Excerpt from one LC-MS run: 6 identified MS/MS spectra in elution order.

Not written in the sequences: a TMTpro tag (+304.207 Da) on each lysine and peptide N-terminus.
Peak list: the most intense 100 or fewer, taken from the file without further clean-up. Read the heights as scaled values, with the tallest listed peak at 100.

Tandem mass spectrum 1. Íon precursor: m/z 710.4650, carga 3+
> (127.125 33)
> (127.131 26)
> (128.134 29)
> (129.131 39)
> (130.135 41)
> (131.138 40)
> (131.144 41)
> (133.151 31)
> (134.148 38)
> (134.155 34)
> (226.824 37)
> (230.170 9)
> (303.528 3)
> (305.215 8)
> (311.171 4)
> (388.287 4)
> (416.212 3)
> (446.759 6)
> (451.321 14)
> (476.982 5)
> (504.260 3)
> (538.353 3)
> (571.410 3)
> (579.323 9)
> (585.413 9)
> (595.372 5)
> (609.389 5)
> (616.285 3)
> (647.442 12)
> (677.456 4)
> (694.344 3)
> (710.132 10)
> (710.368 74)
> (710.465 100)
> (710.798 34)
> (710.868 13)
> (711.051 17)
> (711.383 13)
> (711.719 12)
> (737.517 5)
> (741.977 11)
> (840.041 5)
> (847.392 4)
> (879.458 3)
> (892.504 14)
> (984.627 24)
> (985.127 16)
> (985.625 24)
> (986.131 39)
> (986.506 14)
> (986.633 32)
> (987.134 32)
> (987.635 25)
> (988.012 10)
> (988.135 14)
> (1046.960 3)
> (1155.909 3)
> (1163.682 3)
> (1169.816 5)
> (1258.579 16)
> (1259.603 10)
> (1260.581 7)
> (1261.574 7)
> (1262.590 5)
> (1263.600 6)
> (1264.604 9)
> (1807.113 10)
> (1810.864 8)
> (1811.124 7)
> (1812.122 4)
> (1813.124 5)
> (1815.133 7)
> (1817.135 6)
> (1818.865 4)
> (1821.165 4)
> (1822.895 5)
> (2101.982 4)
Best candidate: KKPSEPVK (confidence 90%)
Molecular formula: C73[13C]28H173N15[15N]8O24
Cleavages seen: 5 of 7
Source protein: TerC family protein (Bd0237, Q6MR62)
Order not fixed by the main ion series: P3-S4, P6-V7
Interpreted peaks: 127.125 (reporter ion), 127.131 (reporter ion), 128.134 (reporter ion), 129.131 (reporter ion), 130.135 (reporter ion), 131.138 (reporter ion), 131.144 (reporter ion), 133.151 (reporter ion), 134.148 (reporter ion), 134.155 (reporter ion), 305.215 (tag ion), 451.321 (y1), 585.413 (b2++), 647.442 (y3), 677.456 (b4++), 710.465 (parent+++), 710.798 (parent+++ isotope), 737.517 (b1), 741.977 (b5++), 840.041 (b7++), 1169.816 (b2)

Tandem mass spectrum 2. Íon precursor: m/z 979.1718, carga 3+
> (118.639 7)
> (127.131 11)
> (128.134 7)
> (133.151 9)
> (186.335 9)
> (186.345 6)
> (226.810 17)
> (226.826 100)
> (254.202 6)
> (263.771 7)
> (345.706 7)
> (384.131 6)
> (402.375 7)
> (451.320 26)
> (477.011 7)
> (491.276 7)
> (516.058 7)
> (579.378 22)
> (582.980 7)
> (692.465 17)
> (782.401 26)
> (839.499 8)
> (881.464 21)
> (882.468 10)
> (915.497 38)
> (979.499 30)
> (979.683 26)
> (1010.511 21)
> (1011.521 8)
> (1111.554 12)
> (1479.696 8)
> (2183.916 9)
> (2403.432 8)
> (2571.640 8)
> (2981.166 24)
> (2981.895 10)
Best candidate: ADYQVETTGNNETQLQM[Oxidation]IQK (confidence 90%)
Molecular formula: C112[13C]14H205N29[15N]4O44S
Cleavages seen: 9 of 19
Source protein: Putative N-acetylneuraminic acid synthetase (neuB, Q6MMF1)
Order not fixed by the main ion series: A1-D2, Y3-Q4, T8-Q16
Interpreted peaks: 127.131 (reporter ion), 128.134 (reporter ion), 133.151 (reporter ion), 451.320 (y1), 491.276 (b2), 579.378 (y2), 692.465 (y3), 782.401 (b4), 839.499 (y4), 881.464 (b5), 882.468 (b5 isotope), 1010.511 (b6), 1011.521 (b6 isotope), 1111.554 (b7), 1479.696 (b11-H2O)

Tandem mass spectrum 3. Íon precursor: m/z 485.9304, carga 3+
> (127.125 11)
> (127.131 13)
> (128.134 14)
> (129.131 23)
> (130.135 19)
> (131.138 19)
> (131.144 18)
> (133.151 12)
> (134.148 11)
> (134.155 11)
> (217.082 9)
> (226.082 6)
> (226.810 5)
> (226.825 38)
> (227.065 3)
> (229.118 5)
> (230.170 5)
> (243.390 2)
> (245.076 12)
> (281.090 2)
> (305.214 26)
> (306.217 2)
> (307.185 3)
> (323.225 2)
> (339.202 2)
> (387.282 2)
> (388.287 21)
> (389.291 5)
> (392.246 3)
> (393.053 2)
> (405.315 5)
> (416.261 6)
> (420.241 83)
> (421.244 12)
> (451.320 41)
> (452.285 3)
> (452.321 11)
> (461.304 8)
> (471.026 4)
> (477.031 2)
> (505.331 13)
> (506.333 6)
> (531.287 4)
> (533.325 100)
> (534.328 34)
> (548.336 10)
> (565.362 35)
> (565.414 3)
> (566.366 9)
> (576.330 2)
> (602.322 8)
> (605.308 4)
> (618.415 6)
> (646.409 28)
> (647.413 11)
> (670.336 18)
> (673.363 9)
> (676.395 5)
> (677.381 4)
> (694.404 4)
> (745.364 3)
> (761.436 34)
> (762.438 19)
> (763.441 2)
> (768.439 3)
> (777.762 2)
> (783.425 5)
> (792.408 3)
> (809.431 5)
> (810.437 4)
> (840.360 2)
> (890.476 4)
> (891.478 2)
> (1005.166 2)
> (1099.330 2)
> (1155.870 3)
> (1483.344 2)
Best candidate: SYDIAADIQR (confidence 90%)
Molecular formula: C57[13C]7H103N15[15N]2O21
Cleavages seen: 6 of 9
Source protein: Quinolinate synthase (nadA, Q6MH28)
Order not fixed by the main ion series: Y2-D3, I8-R10
Interpreted peaks: 127.125 (reporter ion), 127.131 (reporter ion), 128.134 (reporter ion), 129.131 (reporter ion), 130.135 (reporter ion), 131.138 (reporter ion), 131.144 (reporter ion), 133.151 (reporter ion), 134.148 (reporter ion), 134.155 (reporter ion), 305.214 (tag ion), 306.217 (tag ion isotope), 392.246 (b1), 416.261 (y3), 531.287 (y4), 602.322 (y5), 670.336 (b3), 673.363 (y6), 768.439 (y7-H2O), 783.425 (b4)

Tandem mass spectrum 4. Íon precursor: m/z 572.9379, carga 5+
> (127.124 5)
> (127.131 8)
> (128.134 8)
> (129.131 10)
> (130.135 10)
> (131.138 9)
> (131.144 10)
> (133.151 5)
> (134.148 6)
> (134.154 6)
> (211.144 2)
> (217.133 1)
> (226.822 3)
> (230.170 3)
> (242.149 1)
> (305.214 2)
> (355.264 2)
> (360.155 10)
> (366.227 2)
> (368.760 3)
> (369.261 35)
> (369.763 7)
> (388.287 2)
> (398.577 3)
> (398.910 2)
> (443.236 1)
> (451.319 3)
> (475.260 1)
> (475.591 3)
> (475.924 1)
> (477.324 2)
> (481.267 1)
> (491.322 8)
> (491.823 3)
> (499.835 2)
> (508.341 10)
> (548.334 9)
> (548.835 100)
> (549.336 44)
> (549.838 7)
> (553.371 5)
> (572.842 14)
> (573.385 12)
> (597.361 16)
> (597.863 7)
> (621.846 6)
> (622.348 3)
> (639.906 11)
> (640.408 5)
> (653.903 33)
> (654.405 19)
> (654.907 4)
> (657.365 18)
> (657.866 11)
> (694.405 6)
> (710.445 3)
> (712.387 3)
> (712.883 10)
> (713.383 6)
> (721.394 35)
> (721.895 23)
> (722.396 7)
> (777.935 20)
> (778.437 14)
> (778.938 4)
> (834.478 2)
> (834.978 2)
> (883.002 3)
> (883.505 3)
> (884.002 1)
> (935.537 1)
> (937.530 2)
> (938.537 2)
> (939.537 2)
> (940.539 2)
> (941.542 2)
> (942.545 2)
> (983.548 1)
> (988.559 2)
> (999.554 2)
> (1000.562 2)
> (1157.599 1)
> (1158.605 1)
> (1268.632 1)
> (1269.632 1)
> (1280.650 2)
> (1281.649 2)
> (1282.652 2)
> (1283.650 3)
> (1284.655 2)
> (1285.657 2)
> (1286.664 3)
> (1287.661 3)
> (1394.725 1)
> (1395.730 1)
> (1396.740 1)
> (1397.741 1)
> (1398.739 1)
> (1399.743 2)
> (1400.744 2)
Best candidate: KPFDPLIQASRPHAGEGK (confidence 99%)
Molecular formula: C111[13C]21H213N29[15N]6O34
Cleavages seen: 12 of 17
Source protein: Histidine ammonia-lyase (hutH, Q6MJM1)
Order not fixed by the main ion series: P2-F3, S10-R11, P12-A14, G15-E16
Interpreted peaks: 127.124 (reporter ion), 127.131 (reporter ion), 128.134 (reporter ion), 129.131 (reporter ion), 130.135 (reporter ion), 131.138 (reporter ion), 131.144 (reporter ion), 133.151 (reporter ion), 134.148 (reporter ion), 134.154 (reporter ion), 211.144 (int PL), 242.149 (int IQ), 305.214 (tag ion), 360.155 (int PFD), 369.261 (b1++), 369.763 (b1++ isotope), 443.236 (y6-NH3++), 451.319 (y1), 481.267 (y11+++), 491.322 (b3++), 491.823 (b3++ isotope), 508.341 (y2), 548.835 (b4++), 549.336 (b4++ isotope), 549.838 (b4++ 2nd isotope), 597.361 (b5++), 597.863 (b5++ isotope), 621.846 (y9++), 622.348 (y9++ isotope), 653.903 (b6++), 654.405 (b6++ isotope), 654.907 (b6++ 2nd isotope), 657.365 (y10++), 657.866 (y10++ isotope), 694.405 (y4), 710.445 (b7++), 712.387 (y11-H2O++), 712.883 (y11-NH3++), 713.383 (y11-NH3++ isotope), 721.394 (y11++), 721.895 (y11++ isotope), 722.396 (y11++ 2nd isotope), 777.935 (y12++), 778.437 (y12++ isotope), 778.938 (y12++ 2nd isotope), 834.478 (y13++), 834.978 (y13++ isotope), 883.002 (y14++), 883.505 (y14++ isotope), 884.002 (y14++ 2nd isotope), 999.554 (y7), 1000.562 (y7 isotope)

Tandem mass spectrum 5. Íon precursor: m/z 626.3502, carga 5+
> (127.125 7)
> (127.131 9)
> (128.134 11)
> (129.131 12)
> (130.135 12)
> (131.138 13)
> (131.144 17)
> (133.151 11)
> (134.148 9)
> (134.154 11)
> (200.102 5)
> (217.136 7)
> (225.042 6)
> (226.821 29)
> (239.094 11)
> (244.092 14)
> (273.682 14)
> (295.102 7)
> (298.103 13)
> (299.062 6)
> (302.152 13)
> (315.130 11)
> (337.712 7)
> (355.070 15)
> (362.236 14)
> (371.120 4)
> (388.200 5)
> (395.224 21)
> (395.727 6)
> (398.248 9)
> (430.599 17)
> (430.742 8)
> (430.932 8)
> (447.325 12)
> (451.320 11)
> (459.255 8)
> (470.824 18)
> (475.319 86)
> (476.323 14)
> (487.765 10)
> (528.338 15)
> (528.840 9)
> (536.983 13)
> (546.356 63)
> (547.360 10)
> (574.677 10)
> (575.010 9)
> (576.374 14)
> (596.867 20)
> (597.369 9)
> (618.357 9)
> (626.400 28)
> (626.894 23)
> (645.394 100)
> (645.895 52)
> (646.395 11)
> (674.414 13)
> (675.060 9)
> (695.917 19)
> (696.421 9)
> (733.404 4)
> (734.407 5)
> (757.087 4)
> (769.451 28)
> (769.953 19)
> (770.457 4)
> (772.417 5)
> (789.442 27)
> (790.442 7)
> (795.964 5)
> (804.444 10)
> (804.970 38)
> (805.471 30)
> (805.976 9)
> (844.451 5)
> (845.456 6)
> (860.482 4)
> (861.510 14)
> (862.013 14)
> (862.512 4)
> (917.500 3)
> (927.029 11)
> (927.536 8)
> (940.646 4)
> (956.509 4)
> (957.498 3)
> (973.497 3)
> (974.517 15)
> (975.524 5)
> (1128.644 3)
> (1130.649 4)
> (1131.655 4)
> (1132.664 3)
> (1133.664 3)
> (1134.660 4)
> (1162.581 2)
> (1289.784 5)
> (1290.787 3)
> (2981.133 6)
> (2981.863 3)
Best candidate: GIAQDAGGMGLMIAFTPHDGKK (confidence 99%)
Molecular formula: C120[13C]21H230N30[15N]6O38S2
Cleavages seen: 20 of 21
Source protein: Acetylornithine/succinyldiaminopimelate aminotransferase (argD, Q6MRF9)
Order not fixed by the main ion series: G20-K21
Interpreted peaks: 127.125 (reporter ion), 127.131 (reporter ion), 128.134 (reporter ion), 129.131 (reporter ion), 130.135 (reporter ion), 131.138 (reporter ion), 131.144 (reporter ion), 133.151 (reporter ion), 134.148 (reporter ion), 134.154 (reporter ion), 200.102 (int AQ), 244.092 (int QD), 302.152 (int MGL), 315.130 (int AQD), 362.236 (b1), 398.248 (y5+++), 430.599 (y6+++), 430.932 (y6+++ isotope), 447.325 (a2), 451.320 (y1), 470.824 (y3++), 475.319 (b2), 476.323 (b2 isotope), 528.338 (y4++), 528.840 (y4++ isotope), 536.983 (y9+++), 546.356 (b3), 547.360 (b3 isotope), 574.677 (y10+++), 575.010 (y10+++ isotope), 596.867 (y5++), 597.369 (y5++ isotope), 618.357 (y11+++), 645.394 (y6++), 645.895 (y6++ isotope), 646.395 (y6++ 2nd isotope), 674.414 (b4), 675.060 (y13+++), 695.917 (y7++), 696.421 (y7++ isotope), 769.451 (y8++), 769.953 (y8++ isotope), 770.457 (y8++ 2nd isotope), 772.417 (b5-NH3), 789.442 (b5), 790.442 (b5 isotope), 795.964 (y9-H2O++), 804.970 (y9++), 805.471 (y9++ isotope), 805.976 (y9++ 2nd isotope), 860.482 (b6), 861.510 (y10++), 862.013 (y10++ isotope), 862.512 (y10++ 2nd isotope), 917.500 (b7), 927.029 (y11++), 927.536 (y11++ isotope), 940.646 (y3), 956.509 (b8-H2O), 957.498 (b8-NH3), 974.517 (b8), 975.524 (b8 isotope), 1162.581 (b10), 1289.784 (y6), 1290.787 (y6 isotope)

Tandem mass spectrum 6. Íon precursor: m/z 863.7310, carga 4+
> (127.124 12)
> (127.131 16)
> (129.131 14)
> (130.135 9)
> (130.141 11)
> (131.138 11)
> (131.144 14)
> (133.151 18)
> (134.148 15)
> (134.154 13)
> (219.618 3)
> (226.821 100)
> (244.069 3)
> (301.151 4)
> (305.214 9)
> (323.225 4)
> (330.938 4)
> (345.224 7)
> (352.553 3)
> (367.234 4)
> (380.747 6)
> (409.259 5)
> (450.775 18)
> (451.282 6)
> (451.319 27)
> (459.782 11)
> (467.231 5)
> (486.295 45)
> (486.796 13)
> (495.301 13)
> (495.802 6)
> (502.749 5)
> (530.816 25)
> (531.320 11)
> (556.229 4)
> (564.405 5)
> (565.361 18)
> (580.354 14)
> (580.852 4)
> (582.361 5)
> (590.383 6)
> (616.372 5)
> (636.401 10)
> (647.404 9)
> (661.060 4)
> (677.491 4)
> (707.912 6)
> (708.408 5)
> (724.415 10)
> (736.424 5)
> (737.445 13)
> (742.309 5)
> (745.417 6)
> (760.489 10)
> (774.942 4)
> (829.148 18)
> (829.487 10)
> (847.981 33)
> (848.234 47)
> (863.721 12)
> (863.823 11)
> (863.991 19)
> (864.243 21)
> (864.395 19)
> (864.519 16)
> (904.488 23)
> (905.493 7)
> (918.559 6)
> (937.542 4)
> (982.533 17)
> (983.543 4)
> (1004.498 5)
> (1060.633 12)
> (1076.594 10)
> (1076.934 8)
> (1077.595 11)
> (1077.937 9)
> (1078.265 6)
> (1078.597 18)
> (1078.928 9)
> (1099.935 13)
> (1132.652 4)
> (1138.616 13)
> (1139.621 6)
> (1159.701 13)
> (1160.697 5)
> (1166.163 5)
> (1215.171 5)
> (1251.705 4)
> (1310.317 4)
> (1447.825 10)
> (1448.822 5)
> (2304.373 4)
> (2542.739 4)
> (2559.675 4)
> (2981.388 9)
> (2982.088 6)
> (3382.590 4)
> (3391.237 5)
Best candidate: TALGLGTAAVATTGSASGNVPVLGVGGMTANK (confidence 90%)
Molecular formula: C136[13C]14H257N37[15N]4O48S
Cleavages seen: 14 of 31
Source protein: Cell wall surface anchor family protein (Bd2734, Q6MJN8)
Order not fixed by the main ion series: T1-L3, G6-T7, A11-V20, P21-V22, G24-V25, G26-M28
Interpreted peaks: 127.124 (reporter ion), 127.131 (reporter ion), 129.131 (reporter ion), 130.135 (reporter ion), 130.141 (reporter ion), 131.138 (reporter ion), 131.144 (reporter ion), 133.151 (reporter ion), 134.148 (reporter ion), 134.154 (reporter ion), 301.151 (int GTAA), 305.214 (tag ion), 367.234 (int PVLG), 451.319 (y1), 565.361 (y2), 590.383 (b3), 636.401 (y3), 647.404 (b4), 724.415 (y12++), 737.445 (y4), 760.489 (b5), 918.559 (b7), 982.533 (y7), 983.543 (y7 isotope), 1060.633 (b9), 1138.616 (y9), 1139.621 (y9 isotope), 1159.701 (b10), 1160.697 (b10 isotope), 1251.705 (y10), 1447.825 (y12), 1448.822 (y12 isotope)

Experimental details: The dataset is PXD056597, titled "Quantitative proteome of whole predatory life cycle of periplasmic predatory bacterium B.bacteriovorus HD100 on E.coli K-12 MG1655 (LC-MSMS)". This sample is of Bdellovibrio bacteriovorus HD100 origin. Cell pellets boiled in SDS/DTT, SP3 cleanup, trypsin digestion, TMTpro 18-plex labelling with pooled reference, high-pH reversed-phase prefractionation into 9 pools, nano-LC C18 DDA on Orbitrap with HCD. Protease used: trypsin. The mass spectrometer was Orbitrap Fusion Lumos.